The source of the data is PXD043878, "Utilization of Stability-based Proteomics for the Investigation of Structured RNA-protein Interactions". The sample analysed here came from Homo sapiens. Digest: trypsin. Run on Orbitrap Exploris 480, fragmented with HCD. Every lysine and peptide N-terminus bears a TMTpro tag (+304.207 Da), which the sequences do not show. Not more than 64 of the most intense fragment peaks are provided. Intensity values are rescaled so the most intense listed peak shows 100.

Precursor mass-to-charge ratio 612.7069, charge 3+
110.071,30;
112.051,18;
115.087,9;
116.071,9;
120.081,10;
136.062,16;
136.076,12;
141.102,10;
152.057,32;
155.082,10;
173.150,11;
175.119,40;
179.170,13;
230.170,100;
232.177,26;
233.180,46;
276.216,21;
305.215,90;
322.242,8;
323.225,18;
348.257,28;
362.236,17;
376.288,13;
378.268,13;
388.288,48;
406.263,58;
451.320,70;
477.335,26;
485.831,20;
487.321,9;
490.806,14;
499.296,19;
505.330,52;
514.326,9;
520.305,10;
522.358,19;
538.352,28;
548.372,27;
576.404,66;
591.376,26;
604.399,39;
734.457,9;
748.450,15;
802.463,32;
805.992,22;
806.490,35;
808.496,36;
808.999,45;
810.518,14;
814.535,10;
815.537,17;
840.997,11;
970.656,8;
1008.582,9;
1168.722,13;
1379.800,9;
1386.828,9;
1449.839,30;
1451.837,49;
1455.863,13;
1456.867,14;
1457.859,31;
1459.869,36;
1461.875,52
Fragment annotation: 451.320 y1; 538.352 y2; 970.656 y3; 485.831 y3^2+; 406.263 b1; 505.330 b2; 604.399 b3; 1168.722 y5-CH4SO; 487.321 b2-H2O; 802.463 b5-CH4SO; 378.268 a1; 477.335 a2; 576.404 a3; 591.376 precursor-CH4SO^3+; 305.215 cleaved tag
Matches:
1) TVVM(+15.99)DKSK (prob. 99%)
PTMs: oxidation on M4; Chemical formula: C62[13C]21H145N13[15N]6O23S; Monoisotopic mass: 1835.1008 Da; Matched intensity: 33%; Residues the ladder does not order: M4-D5